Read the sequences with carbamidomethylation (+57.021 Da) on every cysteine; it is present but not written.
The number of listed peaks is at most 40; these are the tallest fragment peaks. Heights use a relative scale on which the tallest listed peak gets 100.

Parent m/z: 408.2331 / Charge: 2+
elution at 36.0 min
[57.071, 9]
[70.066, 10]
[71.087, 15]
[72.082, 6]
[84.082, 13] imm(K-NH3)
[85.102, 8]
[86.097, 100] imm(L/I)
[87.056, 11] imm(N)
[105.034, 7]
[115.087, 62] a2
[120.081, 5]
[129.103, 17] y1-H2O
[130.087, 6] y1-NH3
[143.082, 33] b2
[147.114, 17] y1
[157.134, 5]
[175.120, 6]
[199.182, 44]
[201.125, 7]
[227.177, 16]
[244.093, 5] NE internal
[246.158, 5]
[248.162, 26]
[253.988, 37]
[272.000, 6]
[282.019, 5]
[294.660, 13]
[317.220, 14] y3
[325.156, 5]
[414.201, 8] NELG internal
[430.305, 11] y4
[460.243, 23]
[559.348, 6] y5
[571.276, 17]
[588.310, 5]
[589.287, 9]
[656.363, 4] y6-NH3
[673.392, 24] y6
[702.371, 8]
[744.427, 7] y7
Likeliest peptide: AANELGLK, possible, 50% / AANELGIK, possible, 50%
Mass alone cannot separate the I and L versions.

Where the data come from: Proteolysis was carried out with trypsin. Spectra were acquired on Q Exactive.